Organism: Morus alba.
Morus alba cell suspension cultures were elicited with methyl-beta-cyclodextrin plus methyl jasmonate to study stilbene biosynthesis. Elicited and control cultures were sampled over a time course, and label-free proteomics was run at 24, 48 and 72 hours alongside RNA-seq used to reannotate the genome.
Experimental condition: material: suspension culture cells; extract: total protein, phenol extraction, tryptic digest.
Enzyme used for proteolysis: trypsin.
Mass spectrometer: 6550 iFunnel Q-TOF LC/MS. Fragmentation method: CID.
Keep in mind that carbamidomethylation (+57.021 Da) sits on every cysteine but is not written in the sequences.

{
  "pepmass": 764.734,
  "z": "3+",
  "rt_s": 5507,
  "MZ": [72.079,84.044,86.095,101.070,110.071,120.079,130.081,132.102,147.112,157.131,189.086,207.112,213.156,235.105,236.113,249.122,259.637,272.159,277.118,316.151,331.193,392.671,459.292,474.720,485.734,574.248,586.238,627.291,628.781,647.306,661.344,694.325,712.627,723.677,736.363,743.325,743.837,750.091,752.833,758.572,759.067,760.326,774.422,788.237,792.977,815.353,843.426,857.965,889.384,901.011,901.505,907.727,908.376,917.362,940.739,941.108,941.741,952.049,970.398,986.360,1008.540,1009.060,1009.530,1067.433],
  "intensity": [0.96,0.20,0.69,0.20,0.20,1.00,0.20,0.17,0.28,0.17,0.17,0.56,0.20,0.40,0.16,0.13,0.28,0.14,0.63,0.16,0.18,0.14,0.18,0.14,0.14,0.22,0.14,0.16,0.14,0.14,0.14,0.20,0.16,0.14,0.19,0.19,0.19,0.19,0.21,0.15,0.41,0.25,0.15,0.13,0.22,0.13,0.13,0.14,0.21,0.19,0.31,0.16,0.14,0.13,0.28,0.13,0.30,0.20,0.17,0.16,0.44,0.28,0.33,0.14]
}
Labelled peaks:
  147.112 y1 +K
  331.193 y3 +PS
  459.292 y4 +K
  661.344 y6 +DS
  774.422 y7 +I
  792.977 y15^2+
  901.011 y17^2+ +SE
  1008.540 y19^2+ +NT
  277.118 b2 +FE
  249.122 a2
  759.067 precursor-NH3^3+
  272.159 int. AVT
  316.151 int. IDS
  72.079 V immonium
  84.044 E-H2O immonium
  86.095 L/I immonium
  120.079 F immonium
Leading candidate: FENTSEALEAVTLLIDSKPSK
Estimated confidence: 0.90
Molecular formula: C101H166N24O36; Calculated mass: 2291.1897 Da; Intensity explained: 40%; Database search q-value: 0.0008; Source protein: Nucleolar protein 58 (L484_010238, W9R469); Position in protein: 50-70; Residues the ladder does not order: F1-E2, N3-T4, S5-E6, A7-L14, D16-S17, P19-S20